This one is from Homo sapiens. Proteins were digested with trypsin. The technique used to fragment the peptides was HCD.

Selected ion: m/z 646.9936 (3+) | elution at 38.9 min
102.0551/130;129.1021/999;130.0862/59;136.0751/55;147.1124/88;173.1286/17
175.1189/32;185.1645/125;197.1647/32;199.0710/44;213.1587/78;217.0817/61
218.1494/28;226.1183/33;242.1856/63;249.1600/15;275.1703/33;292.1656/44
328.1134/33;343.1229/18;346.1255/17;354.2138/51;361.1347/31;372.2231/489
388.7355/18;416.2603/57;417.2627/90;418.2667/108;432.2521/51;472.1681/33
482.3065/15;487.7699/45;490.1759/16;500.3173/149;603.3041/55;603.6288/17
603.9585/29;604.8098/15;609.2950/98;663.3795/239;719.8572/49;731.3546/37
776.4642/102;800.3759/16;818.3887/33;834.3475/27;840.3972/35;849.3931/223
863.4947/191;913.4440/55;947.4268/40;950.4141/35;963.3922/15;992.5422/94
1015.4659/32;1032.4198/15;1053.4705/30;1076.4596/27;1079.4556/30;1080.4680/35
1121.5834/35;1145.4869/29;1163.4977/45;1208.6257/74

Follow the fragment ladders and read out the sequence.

A precursor at m/z 646.9936 with charge 3+ means a neutral mass of 1937.959 Da.

y series from the C-terminal end, starting value H2O + H+ (19.018):
y1 147.1124: +128.0946 = K
y2 218.1494: +71.0370 = A
y3 275.1703: +57.0209 = G
y4 372.2231: +97.0528 = P
y5 500.3173: +128.0942 = K
y6 663.3795: +163.0622 = Y
y7 776.4642: +113.0847 = L/I
y8 863.4947: +87.0305 = S
y9 992.5422: +129.0475 = E
y10 1121.5834: +129.0412 = E
Gap from the last y ion to MH+: 817.38 = an open gap

Reading from the N-terminal end, the b series starts at a proton (1.007):
b2 242.1856: +241.1783 = a gap (could be K + L/I, in either order)
b? 731.3546: +489.1690 = an open gap
b? 818.3887: +87.0341 = S
b? 947.4268: +129.0381 = E
b? 1163.4977: +216.0709 = a gap (could be D + T, or E + S, in either order)

These steps get as far as {241.1783}{489.1690}SEESLYKPGAK, leaving the gaps open. I and L are not distinguished.

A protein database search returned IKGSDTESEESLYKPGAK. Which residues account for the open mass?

IK weighs 241.179, for the gap of 241.1783.
GSDTE weighs 489.171, for the gap of 489.1690.
Peptide mass: 1937.958 Da (calculated).

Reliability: 0.99
Peak identities:
* 102.06 = E immonium
* 129.10 = y1-H2O+
* 130.09 = y1-NH3+
* 136.08 = Y immonium
* 147.11 = y1+
* 199.07 = DT-H2O internal
* 217.08 = DT internal
* 218.15 = y2+
* 226.12 = PGA internal
* 242.19 = b2+
* 275.17 = y3+
* 292.17 = YK internal
* 328.11 = DTE-H2O internal
* 346.13 = DTE internal
* 354.21 = y4-H2O+
* 361.13 = GSDT internal
* 372.22 = y4+
* 388.74 = y7++
* 432.25 = y8++
* 487.77 = y9-H2O++
* 500.32 = y5+
* 604.81 = y11++
* 609.30 = y17+++
* 663.38 = y6+
* 719.86 = y13++
* 731.35 = b7+
* 776.46 = y7+
* 800.38 = b8-H2O+
* 818.39 = b8+
* 840.40 = y16-H2O++
* 849.39 = y16++
* 863.49 = y8+
* 913.44 = y17++
* 947.43 = b9+
* 992.54 = y9+
* 1121.58 = y10+
* 1145.49 = b11-H2O+
* 1163.50 = b11+